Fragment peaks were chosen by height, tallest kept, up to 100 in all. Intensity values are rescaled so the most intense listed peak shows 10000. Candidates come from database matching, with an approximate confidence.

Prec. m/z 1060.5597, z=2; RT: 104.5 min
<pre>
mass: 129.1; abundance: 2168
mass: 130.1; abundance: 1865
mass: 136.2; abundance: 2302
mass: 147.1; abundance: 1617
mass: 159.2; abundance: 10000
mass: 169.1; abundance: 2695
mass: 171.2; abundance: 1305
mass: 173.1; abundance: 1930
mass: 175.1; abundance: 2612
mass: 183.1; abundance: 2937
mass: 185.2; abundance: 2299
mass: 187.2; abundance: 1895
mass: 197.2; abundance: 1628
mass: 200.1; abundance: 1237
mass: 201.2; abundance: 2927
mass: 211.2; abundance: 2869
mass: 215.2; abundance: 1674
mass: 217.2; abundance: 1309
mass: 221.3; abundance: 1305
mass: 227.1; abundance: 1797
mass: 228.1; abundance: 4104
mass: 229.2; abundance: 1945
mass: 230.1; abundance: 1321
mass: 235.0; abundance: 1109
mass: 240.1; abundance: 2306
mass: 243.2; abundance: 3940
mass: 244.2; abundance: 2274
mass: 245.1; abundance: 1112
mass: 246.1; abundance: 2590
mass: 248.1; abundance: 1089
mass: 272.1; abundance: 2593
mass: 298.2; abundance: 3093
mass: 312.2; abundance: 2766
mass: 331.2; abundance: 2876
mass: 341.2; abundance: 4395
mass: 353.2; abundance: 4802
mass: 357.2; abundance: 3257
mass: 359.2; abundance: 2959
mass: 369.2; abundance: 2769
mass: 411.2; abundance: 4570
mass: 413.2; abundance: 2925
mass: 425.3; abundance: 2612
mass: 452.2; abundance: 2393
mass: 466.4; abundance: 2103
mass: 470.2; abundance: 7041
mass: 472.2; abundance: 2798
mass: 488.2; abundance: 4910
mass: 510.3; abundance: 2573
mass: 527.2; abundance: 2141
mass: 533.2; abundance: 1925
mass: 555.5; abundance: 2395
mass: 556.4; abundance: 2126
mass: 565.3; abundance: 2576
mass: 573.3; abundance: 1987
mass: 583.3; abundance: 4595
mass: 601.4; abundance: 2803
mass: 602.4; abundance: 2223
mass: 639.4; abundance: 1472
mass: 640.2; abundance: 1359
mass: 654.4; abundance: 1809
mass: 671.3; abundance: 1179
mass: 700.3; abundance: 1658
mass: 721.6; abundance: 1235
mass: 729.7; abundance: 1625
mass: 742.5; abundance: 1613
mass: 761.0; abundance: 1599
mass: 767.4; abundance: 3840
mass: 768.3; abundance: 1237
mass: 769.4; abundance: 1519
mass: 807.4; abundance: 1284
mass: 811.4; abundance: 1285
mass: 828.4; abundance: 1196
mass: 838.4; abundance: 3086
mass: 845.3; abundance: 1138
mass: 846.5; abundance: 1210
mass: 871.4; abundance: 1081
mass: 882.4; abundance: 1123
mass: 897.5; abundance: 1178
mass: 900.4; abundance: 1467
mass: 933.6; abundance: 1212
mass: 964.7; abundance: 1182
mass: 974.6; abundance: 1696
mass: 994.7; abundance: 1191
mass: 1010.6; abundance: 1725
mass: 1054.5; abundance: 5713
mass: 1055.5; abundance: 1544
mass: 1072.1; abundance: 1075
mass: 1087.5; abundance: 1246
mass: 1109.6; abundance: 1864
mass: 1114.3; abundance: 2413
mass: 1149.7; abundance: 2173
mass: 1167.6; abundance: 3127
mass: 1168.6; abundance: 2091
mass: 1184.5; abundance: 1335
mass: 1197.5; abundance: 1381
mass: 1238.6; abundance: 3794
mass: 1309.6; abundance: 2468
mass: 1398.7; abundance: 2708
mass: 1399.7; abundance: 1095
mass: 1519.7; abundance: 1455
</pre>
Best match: TGSLELPLAALSEAGAEVYTK
Confidence: secure
Other candidates: none
Modifications: none
Chemical formula: C94H154N22O33
Calculated mass: 2119.1049 Da
Backbone bonds with an ion: 16 of 20
Protein match: Conserved hypothetical alanine and leucine rich protein (MSMEI_2678, I7G7B0)
Residues: 234-254
Neutral mass: 2119.105 Da
Explained peaks:
129.1 → y1-H2O
136.2 → Imm-Y
147.1 → y1
159.2 → b2
228.1 → b3-H2O
246.1 → b3
248.1 → y2
331.2 → a4
341.2 → b4-H2O
359.2 → b4
411.2 → y3
470.2 → b5-H2O
488.2 → b5
510.3 → y4
573.3 → a6
583.3 → b6-H2O
601.4 → b6
639.4 → y5
767.4 → y7
768.3 → y7 isotope
811.4 → b8
838.4 → y8
882.4 → b9
1054.5 → y10
1055.5 → y10 isotope
1167.6 → y11
1168.6 → y11 isotope
1238.6 → y12
1309.6 → y13
1519.7 → y15

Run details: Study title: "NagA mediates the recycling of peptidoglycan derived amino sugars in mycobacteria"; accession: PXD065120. Origin (species): Mycolicibacterium smegmatis. Sample details: material: whole cells; medium: Middlebrook 7H9; time: mid-exponential phase (OD600 0.8); genotype: nagA deletion mutant. The proteins were cleaved with trypsin. Instrument used: Orbitrap Fusion. Expect fragment mass errors of up to 0.5 m/z.